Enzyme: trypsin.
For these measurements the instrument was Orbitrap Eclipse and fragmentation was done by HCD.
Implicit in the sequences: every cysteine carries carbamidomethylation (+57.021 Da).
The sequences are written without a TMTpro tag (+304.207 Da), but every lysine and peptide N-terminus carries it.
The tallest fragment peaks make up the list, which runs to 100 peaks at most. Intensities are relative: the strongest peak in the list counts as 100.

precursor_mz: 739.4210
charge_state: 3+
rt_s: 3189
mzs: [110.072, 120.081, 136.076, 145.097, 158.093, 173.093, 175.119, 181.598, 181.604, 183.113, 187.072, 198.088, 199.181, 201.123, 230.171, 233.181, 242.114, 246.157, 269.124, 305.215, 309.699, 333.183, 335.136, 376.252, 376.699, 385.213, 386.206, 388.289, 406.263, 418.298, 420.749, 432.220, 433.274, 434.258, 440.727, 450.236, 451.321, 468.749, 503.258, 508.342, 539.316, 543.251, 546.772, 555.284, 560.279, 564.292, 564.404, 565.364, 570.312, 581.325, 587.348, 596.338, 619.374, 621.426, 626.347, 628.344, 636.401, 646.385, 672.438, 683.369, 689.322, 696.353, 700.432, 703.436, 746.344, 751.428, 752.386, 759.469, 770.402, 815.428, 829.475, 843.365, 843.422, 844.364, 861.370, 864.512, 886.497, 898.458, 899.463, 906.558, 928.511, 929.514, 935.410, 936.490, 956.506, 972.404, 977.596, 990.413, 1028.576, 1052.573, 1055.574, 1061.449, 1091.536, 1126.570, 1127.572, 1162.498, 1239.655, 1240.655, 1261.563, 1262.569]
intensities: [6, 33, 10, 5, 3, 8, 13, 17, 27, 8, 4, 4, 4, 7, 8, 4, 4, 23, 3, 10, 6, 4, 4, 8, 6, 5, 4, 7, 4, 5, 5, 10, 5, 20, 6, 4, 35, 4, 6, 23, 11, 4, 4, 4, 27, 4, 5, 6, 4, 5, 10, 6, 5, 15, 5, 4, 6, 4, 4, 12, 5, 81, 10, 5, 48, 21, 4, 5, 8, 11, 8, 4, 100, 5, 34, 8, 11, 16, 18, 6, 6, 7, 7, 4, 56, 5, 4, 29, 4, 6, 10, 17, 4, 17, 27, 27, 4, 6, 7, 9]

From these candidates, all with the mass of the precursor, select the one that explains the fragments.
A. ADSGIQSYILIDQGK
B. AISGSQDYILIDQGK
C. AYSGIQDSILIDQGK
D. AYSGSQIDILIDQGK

D - AYSGSQIDILIDQGK. Ion types: b and y; matched: 9 for A, 9 for B, 12 for C and 14 for D.

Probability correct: 0.99
Assignments:
y_1: 451.321
y_2: 508.342
y_4: 751.428
b_6 M+1: 899.463
b_8: 1126.570
b_6: 898.458
b_4: 683.369
b_2: 539.316
Imm-Y: 136.076
cleaved tag: 305.215
b_5: 770.402
y_5: 864.512
b_1: 376.252
y_3: 636.401
b_9 M+1: 1240.655
b_3: 626.347
y_3-NH3: 619.374
b_9: 1239.655
b_5-H2O: 752.386
y_6: 977.596
Probable second peptide in the scan: EFDFLVTAEDGEGAGEAR (3+), giving y_1 175.119, y_2 246.157, y_4 432.220, y_5 503.258, y_6 560.279, b_2 581.325, y_7 689.322, b_3 696.353, y_8 746.344, b_4 843.422, y_9 861.370, b_5 956.506, y_10 990.413, b_6 1055.574, y_11 1061.449, y_12 1162.498, y_13 1261.563